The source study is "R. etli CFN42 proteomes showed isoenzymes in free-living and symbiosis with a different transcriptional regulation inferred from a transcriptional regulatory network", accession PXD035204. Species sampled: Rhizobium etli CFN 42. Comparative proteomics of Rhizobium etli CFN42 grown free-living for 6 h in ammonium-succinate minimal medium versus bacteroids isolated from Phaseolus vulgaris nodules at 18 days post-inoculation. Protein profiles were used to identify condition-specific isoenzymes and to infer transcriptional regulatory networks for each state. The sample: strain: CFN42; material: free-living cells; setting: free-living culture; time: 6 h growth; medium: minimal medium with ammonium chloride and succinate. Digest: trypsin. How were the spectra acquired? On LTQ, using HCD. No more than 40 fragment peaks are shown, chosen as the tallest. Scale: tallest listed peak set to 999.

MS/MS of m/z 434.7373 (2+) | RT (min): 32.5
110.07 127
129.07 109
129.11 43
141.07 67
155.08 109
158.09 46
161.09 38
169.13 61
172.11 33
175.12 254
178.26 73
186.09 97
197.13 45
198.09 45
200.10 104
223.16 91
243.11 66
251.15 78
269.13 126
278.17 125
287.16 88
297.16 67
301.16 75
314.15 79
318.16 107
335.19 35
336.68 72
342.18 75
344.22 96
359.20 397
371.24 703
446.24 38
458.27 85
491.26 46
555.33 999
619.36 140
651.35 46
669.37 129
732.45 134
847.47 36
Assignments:
175.12,y1+
359.20,y3+
458.27,y4+
555.33,y5+
278.17,y5++
669.37,y6+
335.19,y6++
129.07,b2+
200.10,b3+
314.15,b4+
158.09,y1-NH3+
342.18,y3-NH3+
172.11,a3+
169.13,int(PV-CO)
186.09,int(AN)
197.13,int(PV)
243.11,int(GAN)
Interpretation: AGANPVPSR
How sure: 0.99
Runners-up: none
Calculated mass: 867.4563 Da | Share of listed intensity explained: 53% | Bond coverage: 6 of 8 | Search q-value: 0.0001 | From protein: Cytochrome c oxidase subunit 2 (ctaC, Q2KBM3) | Residues: 74-82 | Organism: Rhizobium etli | Measured neutral mass: 867.460 Da